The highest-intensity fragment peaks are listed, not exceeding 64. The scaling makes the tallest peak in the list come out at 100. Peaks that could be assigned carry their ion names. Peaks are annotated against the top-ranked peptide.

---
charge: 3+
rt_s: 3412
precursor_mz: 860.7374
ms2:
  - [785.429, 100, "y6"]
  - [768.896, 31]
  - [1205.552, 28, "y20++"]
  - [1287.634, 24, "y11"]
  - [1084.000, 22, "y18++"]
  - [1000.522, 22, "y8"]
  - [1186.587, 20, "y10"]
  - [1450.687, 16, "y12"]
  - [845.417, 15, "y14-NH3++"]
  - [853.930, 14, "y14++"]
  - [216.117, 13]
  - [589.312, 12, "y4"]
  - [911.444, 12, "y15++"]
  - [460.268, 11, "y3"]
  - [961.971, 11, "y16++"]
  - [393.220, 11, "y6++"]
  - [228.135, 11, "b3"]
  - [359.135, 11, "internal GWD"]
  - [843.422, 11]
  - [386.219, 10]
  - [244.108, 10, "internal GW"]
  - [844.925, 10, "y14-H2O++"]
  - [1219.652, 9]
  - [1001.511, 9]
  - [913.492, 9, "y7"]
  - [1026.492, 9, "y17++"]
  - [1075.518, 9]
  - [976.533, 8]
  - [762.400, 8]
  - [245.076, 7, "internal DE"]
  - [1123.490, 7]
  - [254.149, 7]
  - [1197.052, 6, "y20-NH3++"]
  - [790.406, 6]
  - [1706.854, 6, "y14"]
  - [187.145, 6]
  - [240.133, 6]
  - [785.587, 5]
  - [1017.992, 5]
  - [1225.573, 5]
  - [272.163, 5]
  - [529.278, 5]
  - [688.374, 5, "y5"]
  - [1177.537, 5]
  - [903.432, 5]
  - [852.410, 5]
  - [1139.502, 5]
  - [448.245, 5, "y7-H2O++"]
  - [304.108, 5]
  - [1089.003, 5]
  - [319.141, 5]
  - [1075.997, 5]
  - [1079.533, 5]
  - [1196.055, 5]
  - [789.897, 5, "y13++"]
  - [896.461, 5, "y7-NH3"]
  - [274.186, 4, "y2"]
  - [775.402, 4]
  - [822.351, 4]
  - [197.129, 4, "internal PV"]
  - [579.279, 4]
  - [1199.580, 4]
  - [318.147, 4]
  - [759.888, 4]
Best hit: AVGWDETN[Deamidated]QKYTGESQPVEWVR
How sure: very strong
Mods: deamidation on N8 | Theoretical neutral mass: 2579.1928 Da | Precursor error: -1.0 ppm | Observed mass: 2579.190 Da | Order not fixed by the main ion series: A1-V2, G13-E14, V21-R22

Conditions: Sampled organism(s): Maribacter sp. MAR_2009_72. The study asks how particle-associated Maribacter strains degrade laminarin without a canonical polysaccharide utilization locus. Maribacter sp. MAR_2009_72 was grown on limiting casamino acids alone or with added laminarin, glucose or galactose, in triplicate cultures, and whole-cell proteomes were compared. The sample: strain: MAR_2009_72 (DSM 29384); material: cells; medium: HaHa_100V with 0.3 g/L casamino acids; treatment: galactose; dose: 2 g/L; time: harvest at OD600 0.25. The digesting enzyme was trypsin. The spectra come from Q Exactive HF, and fragmentation was by HCD.